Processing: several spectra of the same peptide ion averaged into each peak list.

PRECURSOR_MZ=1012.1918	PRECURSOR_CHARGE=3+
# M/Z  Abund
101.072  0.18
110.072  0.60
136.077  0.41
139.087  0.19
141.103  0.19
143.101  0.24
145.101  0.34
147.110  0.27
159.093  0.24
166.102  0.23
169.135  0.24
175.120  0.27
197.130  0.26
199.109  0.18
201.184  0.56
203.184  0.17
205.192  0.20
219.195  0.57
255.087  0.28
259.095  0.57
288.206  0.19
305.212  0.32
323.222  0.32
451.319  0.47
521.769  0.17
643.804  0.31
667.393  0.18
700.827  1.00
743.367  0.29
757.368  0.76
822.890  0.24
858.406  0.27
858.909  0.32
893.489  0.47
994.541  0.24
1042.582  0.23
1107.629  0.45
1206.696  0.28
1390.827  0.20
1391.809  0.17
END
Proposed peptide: (+304.21)-WGLEHDEDNLMALVLTPEHLELR
ID confidence: 99%
Mods: an iTRAQ 8-plex tag on the N-terminus; Elemental formula: C128[13C]7H212N35[15N]O41S; Monoisotopic mass: 3033.5537 Da; Intensity explained: 53%; Residues whose order the peaks leave open: W1-D6, E7-D8, P17-E18, H19-E21
Peak annotations: 110.072: imm. H, 159.093: imm. W, 175.120: y1, 199.109: internal TP, 288.206: y2, 305.212: tag ion, 521.769: b6++, 643.804: b8++, 667.393: y5, 700.827: b9++, 757.368: b10++, 822.890: b11++, 858.406: b12++, 858.909: b12++ isotope, 893.489: y7, 994.541: y8, 1107.629: y9, 1206.696: y10, 1390.827: y12, 1391.809: y12 isotope

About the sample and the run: Sample: Escherichia coli. The fragmentation method was HCD.